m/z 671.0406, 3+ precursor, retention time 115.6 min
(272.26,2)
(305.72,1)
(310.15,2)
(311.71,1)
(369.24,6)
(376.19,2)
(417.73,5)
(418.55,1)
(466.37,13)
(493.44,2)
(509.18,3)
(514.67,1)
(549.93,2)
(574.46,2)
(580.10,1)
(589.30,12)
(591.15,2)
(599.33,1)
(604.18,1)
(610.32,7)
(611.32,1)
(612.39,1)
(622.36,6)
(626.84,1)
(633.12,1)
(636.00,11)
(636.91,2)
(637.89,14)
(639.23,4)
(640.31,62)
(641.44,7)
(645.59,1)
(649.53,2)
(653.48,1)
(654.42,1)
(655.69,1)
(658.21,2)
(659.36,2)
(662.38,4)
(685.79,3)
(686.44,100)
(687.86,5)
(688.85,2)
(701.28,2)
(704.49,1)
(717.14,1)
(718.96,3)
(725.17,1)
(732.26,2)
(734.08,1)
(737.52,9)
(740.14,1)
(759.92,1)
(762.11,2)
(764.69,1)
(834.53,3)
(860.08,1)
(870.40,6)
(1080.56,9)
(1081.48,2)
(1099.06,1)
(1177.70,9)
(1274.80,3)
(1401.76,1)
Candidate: (tmt)-PISLPPPPDEEPQLPR - 90%
Cleavages seen: 6 of 15
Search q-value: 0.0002
Observed mass: 2010.100 Da
Assignments:
369.24: b5^2
466.37: b7^2
589.30: y10^2
610.32: y5
611.32: y5 M+1
622.36: b4-H2O
637.89: y11^2
640.31: b4
641.44: b4 M+1
686.44: y12^2
737.52: b5
834.53: b6
870.40: b14^2
1080.56: y9
1081.48: y9 M+1
1177.70: y10
1274.80: y11

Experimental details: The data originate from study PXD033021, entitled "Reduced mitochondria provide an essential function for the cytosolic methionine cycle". The sample originates from Paratrimastix pyriformis. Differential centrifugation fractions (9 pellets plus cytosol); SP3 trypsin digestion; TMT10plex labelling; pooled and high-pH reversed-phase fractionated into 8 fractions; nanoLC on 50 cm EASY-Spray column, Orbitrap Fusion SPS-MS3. Sample details: material: cells; tmt channels: differential centrifugation subcellular fractions (LOPIT). The digesting enzyme was trypsin. The instrument in this experiment was Orbitrap Fusion; ions were fragmented by CID. Fragments were measured at unit resolution, so match them within 0.5 m/z.